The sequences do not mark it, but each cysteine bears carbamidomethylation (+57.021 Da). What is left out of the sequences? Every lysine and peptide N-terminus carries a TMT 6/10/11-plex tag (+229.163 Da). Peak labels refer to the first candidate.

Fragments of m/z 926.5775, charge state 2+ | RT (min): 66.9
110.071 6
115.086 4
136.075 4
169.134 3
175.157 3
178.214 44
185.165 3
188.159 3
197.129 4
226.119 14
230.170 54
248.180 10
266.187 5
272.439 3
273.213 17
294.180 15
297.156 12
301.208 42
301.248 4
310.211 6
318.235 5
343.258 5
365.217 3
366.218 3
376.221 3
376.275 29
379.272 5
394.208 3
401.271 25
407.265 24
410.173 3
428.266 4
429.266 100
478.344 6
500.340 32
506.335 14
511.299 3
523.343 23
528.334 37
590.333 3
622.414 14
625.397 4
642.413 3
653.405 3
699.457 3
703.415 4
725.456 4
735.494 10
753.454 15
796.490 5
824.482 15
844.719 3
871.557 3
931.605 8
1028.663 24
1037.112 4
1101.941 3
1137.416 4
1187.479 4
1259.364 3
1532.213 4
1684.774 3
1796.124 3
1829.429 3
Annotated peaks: 169.134 [int(VP-CO)], 197.129 [int(VP)], 226.119 [int(PQ)], 230.170 [cleaved tag], 273.213 [a1], 294.180 [int(PPV)], 297.156 [int(PQA)], 301.208 [b1], 310.211 [int(PVL)], 365.217 [int(APPV)], 376.275 [y1], 394.208 [int(PQAP)], 401.271 [a2], 407.265 [int(PPVL)], 429.266 [b2], 500.340 [a3], 506.335 [y7-NH3²⁺], 511.299 [b3-NH3], 523.343 [y2], 528.334 [b3], 590.333 [int(PQAPPV)], 622.414 [y3], 625.397 [b4], 653.405 [int(PPVLVF)], 735.494 [y4], 753.454 [b5], 796.490 [a6], 824.482 [b6], 931.605 [y6], 1028.663 [y7]
Peptide matches: {"AQVPQAPPVLVFK": "99%"}
Modified residues: only the fixed ones; Monoisotopic mass: 1851.1388 Da; Explained intensity: 76%; Cleavages seen: 11 of 12; Observed mass: 1851.140 Da; Termini: one end was not made by the enzyme; Residues whose order the peaks leave open: P8-V9

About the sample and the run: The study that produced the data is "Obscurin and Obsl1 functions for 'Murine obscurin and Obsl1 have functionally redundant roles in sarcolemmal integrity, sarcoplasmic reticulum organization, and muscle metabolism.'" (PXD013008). The sample under study is from Mus musculus. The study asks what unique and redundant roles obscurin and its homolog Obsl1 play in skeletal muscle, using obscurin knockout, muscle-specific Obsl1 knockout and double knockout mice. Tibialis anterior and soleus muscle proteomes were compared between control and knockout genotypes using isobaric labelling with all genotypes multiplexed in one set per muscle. Sample conditions: run type: fraction series; material: soleus muscle. Peptides were produced with trypsin as the protease. Fragmentation: HCD; instrument: LTQ Orbitrap Elite.